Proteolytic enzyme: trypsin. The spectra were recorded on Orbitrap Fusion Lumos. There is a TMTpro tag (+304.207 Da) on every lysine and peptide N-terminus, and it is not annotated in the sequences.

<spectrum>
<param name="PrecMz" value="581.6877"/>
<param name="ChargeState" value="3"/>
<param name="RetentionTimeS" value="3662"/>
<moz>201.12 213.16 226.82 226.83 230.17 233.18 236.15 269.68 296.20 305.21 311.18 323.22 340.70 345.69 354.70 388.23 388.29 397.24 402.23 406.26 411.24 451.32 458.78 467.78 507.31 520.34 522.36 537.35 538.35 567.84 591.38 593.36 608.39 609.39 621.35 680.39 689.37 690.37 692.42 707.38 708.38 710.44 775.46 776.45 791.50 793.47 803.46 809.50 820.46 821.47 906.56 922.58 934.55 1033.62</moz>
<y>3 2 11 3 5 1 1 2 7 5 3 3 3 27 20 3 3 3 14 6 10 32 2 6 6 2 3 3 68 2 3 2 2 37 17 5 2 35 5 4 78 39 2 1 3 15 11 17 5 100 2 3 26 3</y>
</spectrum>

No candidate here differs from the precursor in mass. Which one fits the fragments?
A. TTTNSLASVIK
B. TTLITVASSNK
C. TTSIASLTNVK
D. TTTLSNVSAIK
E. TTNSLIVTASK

TTNSLIVTASK, labeled E. Matched b and y ions by option: 3 for A, 3 for B, 3 for C, 3 for D and 14 for E.

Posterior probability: 99%
Marked peaks: b5 = 821.47, b4 = 708.38, y2 = 538.35, y4 = 710.44, y3 = 609.39, b4-H2O = 690.37, y1 = 451.32, b6 = 934.55, b3 = 621.35, y5 = 809.50, a5 = 793.47, b5-H2O = 803.46, y3-H2O++ = 296.20, b1 = 406.26, b2 = 507.31, a4 = 680.39, intact tag = 305.21, y4-H2O = 692.42, int. SL = 201.12, y3-H2O = 591.38, y6 = 922.58, b7 = 1033.62, y2-H2O = 520.34, a6 = 906.56, int. IV = 213.16, y2++ = 269.68, a3 = 593.36